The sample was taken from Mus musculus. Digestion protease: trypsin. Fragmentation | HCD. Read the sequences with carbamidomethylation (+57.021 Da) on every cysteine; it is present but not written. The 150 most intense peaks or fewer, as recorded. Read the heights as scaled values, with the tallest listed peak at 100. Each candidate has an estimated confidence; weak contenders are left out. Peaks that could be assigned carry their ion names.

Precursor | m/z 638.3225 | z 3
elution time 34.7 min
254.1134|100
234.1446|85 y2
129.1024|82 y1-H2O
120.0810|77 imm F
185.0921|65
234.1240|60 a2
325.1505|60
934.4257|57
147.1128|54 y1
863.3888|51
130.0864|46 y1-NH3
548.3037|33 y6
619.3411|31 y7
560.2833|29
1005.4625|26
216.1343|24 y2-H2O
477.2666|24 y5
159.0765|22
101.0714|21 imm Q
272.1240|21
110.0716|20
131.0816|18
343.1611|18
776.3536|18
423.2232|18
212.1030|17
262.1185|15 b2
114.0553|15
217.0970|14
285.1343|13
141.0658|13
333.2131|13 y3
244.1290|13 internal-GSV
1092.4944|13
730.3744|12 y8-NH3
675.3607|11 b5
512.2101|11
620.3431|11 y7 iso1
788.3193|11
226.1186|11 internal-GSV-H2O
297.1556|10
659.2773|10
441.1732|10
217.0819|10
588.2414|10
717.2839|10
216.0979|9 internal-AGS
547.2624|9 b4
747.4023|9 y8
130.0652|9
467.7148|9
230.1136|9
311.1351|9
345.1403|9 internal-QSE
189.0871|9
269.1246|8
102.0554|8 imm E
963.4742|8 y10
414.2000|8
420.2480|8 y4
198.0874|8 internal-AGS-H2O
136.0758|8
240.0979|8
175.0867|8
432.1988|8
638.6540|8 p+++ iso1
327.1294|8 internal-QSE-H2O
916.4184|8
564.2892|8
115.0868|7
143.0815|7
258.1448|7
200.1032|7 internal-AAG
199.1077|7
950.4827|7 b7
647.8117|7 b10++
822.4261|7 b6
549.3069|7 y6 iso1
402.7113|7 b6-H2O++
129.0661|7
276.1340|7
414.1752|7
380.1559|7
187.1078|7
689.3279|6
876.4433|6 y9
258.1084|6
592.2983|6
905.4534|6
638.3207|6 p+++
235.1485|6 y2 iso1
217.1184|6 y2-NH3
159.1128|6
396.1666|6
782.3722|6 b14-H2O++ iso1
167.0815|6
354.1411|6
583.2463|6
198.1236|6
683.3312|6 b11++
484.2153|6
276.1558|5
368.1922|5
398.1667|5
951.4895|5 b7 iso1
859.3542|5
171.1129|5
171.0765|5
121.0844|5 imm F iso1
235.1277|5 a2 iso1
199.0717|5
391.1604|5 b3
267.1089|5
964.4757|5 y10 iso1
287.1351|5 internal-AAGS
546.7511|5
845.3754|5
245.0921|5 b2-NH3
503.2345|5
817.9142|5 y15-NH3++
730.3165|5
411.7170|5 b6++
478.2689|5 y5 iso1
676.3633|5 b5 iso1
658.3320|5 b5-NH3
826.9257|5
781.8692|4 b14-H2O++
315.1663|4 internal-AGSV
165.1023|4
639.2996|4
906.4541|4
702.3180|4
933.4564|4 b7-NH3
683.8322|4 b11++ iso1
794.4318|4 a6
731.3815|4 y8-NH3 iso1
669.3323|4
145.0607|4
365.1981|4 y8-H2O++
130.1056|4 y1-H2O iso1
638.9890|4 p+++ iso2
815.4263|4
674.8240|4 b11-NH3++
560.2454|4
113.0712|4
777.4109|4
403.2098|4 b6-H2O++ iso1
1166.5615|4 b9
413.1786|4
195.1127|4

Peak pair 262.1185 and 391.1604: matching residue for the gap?
With a residue mass of 129.0426, glutamate (E) matches the gap of 129.0419.

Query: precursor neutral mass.
1911.946 Da = 3 × (m/z − 1.00728).

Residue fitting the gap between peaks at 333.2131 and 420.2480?
They sit 87.0349 apart, and that matches serine (S) (residue mass 87.0320).

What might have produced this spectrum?
NFERKFQSEQAAGSVSK (high)

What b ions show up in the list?
b2, b3, b4, b5, b6, b7, b9, b10 and b11.